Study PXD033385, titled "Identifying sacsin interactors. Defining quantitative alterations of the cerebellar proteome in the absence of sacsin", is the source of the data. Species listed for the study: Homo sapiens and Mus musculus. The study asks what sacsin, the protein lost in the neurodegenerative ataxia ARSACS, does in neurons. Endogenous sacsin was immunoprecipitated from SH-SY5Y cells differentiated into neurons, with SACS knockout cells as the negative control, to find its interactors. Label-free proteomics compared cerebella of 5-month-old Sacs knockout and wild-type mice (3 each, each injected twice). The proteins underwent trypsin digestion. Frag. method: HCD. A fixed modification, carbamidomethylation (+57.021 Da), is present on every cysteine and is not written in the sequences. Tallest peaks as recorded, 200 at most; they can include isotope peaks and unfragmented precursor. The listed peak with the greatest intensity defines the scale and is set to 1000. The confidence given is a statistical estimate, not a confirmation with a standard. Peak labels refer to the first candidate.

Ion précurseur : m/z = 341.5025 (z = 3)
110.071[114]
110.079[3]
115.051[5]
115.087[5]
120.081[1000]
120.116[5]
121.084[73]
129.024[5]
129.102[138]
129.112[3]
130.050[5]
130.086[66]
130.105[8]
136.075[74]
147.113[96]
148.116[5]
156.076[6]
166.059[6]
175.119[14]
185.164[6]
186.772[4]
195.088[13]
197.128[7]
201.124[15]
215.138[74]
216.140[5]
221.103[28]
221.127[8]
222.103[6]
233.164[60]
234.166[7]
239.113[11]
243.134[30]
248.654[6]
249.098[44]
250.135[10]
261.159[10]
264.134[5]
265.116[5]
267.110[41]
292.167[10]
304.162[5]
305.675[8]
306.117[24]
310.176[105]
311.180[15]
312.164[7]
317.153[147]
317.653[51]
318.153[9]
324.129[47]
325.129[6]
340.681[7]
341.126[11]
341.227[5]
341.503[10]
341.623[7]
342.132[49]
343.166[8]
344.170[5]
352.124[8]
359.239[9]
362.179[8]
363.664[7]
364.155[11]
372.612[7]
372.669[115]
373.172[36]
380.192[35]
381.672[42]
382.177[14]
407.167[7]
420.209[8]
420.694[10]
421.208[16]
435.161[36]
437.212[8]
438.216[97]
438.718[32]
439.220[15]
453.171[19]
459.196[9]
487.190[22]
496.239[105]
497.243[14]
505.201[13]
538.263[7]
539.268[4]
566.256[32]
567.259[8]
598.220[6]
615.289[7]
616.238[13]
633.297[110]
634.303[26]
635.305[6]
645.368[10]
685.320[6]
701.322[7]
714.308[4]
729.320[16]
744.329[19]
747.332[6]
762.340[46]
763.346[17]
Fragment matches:
* 110.071 = H immonium
* 120.081 = F immonium
* 121.084 = F immonium isotope
* 129.102 = y1-H2O
* 130.086 = y1-NH3
* 136.075 = Y immonium
* 147.113 = y1
* 148.116 = y1 isotope
* 195.088 = internal-HG
* 215.138 = internal-LE-CO
* 216.140 = internal-LE-CO isotope
* 233.164 = a2
* 234.166 = a2 isotope
* 239.113 = internal-EH-CO
* 243.134 = internal-LE
* 249.098 = internal-EH-H2O
* 261.159 = b2
* 264.134 = b4 2+
* 267.110 = internal-EH
* 292.167 = y2-H2O
* 306.117 = internal-EHG-H2O
* 310.176 = y2
* 311.180 = y2 isotope
* 317.153 = y5 2+
* 317.653 = y5 2+ isotope
* 318.153 = y5 2+ 2nd isotope
* 324.129 = internal-EHG
* 325.129 = internal-EHG isotope
* 341.503 = precursor 3+
* 362.179 = internal-LEH-H2O
* 372.669 = y6-H2O 2+
* 373.172 = y6-H2O 2+ isotope
* 380.192 = internal-LEH
* 381.672 = y6 2+
* 382.177 = y6 2+ isotope
* 421.208 = y3-H2O
* 437.212 = internal-LEHG
* 438.216 = y7 2+
* 438.718 = y7 2+ isotope
* 439.220 = y7 2+ 2nd isotope
* 453.171 = internal-EHGE
* 487.190 = internal-HGEY
* 496.239 = y4
* 497.243 = y4 isotope
* 615.289 = y5-H2O
* 633.297 = y5
* 634.303 = y5 isotope
* 635.305 = y5 2nd isotope
* 744.329 = y6-H2O
* 762.340 = y6
* 763.346 = y6 isotope
Top hit: FLEHGEYK
ID confidence: 99%
Mods: none | Formula: C48H67N11O14 | Monoisotopic mass: 1021.4869 Da | Mass error: -1.2 ppm | Share of listed intensity explained: 86% | Cleavages seen: 6 of 7 | Precursor neutral mass: 1021.486 Da | Stretches of unproven order: G5-E6